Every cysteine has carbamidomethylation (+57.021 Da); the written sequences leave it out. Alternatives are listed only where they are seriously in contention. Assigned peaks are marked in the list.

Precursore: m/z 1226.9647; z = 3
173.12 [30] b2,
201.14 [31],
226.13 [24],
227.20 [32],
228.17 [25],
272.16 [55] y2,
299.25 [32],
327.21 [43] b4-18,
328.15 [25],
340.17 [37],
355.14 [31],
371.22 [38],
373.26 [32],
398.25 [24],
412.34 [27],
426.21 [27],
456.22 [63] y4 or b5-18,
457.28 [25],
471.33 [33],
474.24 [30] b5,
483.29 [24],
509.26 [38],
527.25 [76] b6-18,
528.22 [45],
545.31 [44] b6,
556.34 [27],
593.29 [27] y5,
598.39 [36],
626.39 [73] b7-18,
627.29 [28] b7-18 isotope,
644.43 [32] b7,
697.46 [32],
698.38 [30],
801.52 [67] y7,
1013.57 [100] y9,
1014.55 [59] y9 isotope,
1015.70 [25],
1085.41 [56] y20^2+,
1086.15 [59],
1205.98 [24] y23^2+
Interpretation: TATAEAVAGDIVAVAGIPEIMIGDTLADPDHAHALPR
Probability: 0.90
Close rivals: none in contention
Modifications: none
Molecular formula: C160H260N44O53S
Monoisotopic mass: 3677.8723 Da
Share of listed intensity explained: 51%
Bond coverage: 10 of 36
Taxon: Mycolicibacterium smegmatis
Measured neutral mass: 3677.872 Da

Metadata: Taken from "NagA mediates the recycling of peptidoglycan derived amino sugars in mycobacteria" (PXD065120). Organism: Mycolicibacterium smegmatis. Sample conditions: material: whole cells; medium: Middlebrook 7H9; time: mid-exponential phase (OD600 0.8); genotype: wild type. Protease for the digest: trypsin. MS/MS acquired on Orbitrap Fusion. Expect fragment mass errors of up to 0.5 m/z.